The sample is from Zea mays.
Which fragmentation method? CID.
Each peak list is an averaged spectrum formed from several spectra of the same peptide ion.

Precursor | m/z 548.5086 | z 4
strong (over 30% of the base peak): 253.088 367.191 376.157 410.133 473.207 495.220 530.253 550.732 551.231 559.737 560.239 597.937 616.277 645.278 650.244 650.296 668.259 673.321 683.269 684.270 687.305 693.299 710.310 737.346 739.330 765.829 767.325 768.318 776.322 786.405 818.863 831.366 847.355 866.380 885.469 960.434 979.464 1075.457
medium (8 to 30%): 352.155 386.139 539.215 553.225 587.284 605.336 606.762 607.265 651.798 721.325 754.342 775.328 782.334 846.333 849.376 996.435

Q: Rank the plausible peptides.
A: IETGHQDVVHDIAMDYYGK, 99%

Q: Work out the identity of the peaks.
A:
ion	m/z
internal VHD	352.155
y_3	367.191
internal MDY	410.133
y_4	530.253
y_10++	606.762
b_11-H2O++	607.265
b_11++	616.277
y_5	645.278
y_17+++	650.296
y_18+++	693.299
y_13-H2O++	754.342
y_6	776.322
y_14-NH3++	818.863
b_15++	831.366
y_7	847.355
y_8	960.434
b_9	979.464
y_9	1075.457

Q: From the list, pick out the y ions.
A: y3, y4, y5, y6, y7, y8, y9, y10, y17 and y18.

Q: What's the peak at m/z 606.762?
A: Assignment for m/z 606.762: y_10++, i.e. the last 10 residues (HDIAMDYYGK), charge 2+.

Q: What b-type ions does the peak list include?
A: b9, b11 and b15.